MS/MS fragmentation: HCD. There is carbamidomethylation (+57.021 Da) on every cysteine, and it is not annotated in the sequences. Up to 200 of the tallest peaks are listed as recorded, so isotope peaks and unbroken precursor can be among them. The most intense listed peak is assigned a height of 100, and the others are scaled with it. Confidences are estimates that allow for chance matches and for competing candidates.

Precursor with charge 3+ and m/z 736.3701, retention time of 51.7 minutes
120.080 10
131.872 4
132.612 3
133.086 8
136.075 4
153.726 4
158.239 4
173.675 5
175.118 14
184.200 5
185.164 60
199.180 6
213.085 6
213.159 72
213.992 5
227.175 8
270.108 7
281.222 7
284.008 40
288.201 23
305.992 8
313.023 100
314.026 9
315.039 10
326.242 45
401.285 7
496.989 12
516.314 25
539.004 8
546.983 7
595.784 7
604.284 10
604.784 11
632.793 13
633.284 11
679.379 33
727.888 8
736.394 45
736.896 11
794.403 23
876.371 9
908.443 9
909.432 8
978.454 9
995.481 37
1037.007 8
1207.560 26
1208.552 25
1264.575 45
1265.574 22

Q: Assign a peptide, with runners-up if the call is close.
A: VIILGDFGQGPDSNDYDILR (secure, 99%)

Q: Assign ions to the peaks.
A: 120.080 imm F | 136.075 imm Y | 175.118 y1 | 185.164 a2 | 199.180 internal II-28 | 213.085 internal PD | 213.159 b2 | 227.175 internal II | 270.108 internal GPD | 288.201 y2 | 326.242 b3 | 401.285 y3 | 516.314 y4 | 604.284 y10(2+) | 604.784 y10(2+)+i | 632.793 y11(2+) | 679.379 y5 | 794.403 y6 | 876.371 y16-17(2+) | 908.443 y7 | 978.454 y8-17 | 995.481 y8 | 1207.560 y10 | 1264.575 y11 | 1265.574 y11+i